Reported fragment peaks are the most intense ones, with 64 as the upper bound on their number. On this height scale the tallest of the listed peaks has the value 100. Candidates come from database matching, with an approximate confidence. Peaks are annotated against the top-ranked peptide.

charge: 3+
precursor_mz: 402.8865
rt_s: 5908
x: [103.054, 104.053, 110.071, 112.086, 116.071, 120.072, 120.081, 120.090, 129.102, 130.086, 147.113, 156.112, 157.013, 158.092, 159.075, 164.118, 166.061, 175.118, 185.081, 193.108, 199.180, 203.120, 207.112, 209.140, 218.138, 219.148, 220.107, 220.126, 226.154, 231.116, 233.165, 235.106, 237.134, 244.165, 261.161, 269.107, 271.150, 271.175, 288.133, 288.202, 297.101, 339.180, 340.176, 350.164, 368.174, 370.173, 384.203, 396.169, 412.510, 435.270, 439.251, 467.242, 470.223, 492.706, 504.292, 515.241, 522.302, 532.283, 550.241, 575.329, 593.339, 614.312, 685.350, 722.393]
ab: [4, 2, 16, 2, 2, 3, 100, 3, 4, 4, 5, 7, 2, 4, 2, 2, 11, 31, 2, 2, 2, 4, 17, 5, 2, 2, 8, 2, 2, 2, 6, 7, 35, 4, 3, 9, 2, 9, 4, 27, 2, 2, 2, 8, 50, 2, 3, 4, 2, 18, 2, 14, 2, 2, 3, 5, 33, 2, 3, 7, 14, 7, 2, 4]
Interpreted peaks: imm(M) 104.053, imm(H) 110.071, imm(R-17) 112.086, imm(F) 120.081, y1-17 158.092, int(AS) 159.075, y1 175.118, int(MV-28) 203.120, int(SF-28) 207.112, a2 209.140, y3^2 218.138, int(MV) 231.116, int(FI-28) 233.165, int(SF) 235.106, b2 237.134, int(FI) 261.161, int(HM) 269.107, y2-17 271.175, y2 288.202, a3 340.176, b3-18 350.164, b3 368.174, y3 435.270, a4 439.251, b4 467.242, y4-18 504.292, int(HMVF) 515.241, y4 522.302, y5-18 575.329, y5 593.339, b5 614.312, b6 685.350, y6-18 722.393
Possible identities: {"VHMVFASFIR": 0.99}
Mods: none
Theoretical neutral mass: 1205.6379 Da
Mass error: -0.2 ppm
Share of listed intensity explained: 81%
Cleavages seen: 8 of 9
Measured neutral mass: 1205.638 Da
Order taken from the database: V1-H2

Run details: Organism of origin: Saccharomycopsis capsularis. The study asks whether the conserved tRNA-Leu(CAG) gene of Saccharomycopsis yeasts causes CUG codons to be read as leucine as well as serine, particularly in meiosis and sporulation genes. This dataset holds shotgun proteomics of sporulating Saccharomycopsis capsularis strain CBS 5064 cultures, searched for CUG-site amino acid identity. Sample conditions: strain: CBS 5064; material: cells; treatment: sporulation conditions; medium: YM agar; time: 24 days at 25 °C. The protein sample was treated with trypsin for digestion. The instrument was Q Exactive, and the fragmentation method was HCD.